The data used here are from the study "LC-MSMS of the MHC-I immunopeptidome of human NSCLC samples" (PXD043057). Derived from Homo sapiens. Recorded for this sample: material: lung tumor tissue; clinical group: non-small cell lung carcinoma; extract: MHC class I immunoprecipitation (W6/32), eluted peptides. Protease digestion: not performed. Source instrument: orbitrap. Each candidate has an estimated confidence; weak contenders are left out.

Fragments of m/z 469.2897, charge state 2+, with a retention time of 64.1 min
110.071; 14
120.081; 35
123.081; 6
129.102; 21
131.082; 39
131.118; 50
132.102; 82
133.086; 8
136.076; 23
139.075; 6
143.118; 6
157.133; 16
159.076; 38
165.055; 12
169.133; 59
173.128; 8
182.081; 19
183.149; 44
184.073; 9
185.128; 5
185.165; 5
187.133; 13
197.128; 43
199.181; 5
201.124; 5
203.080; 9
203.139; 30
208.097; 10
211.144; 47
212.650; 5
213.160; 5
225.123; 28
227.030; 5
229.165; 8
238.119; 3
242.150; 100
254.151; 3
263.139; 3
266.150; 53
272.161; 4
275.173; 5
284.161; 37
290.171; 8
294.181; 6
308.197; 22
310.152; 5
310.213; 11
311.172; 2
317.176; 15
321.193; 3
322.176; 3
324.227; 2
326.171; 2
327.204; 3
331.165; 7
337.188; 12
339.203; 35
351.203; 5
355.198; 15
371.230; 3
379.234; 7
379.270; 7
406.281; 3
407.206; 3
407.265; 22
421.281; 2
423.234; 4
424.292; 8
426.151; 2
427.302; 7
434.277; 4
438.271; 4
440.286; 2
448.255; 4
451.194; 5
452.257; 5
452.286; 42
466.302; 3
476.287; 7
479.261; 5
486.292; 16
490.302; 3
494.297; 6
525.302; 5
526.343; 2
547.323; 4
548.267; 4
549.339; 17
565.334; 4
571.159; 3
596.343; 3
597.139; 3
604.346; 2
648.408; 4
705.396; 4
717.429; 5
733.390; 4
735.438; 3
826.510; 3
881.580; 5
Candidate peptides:
1. LQPLPVSAL, confident
Molecular formula: C44H76N10O12
Precursor mass error: +0.5 ppm
Matched intensity: 43%
Protein: U5 small nuclear ribonucleoprotein 200 kDa helicase (SNRNP200, O75643)
Residues: 1304-1312
Protein's organism: Homo sapiens
Precursor neutral mass: 936.565 Da
Residues whose order the peaks leave open: L1-Q2
Interpreted peaks: 132.102 = y1, 203.139 = y2, 290.171 = y3, 486.292 = y5, 242.150 = b2, 339.203 = b3, 452.286 = b4, 549.339 = b5, 648.408 = b6, 735.438 = b7, 185.128 = y2-H2O, 272.161 = y3-H2O, 371.230 = y4-H2O, 225.123 = b2-NH3, 321.193 = b3-H2O, 322.176 = b3-NH3, 434.277 = b4-H2O, 717.429 = b7-H2O, 424.292 = a4, 266.150 = internal PVS-H2O, 284.161 = internal PVS, 308.197 = internal PLP, 310.213 = internal LPV, 355.198 = internal PVSA, 407.265 = internal PLPV, 494.297 = internal PLPVS, 565.334 = internal PLPVSA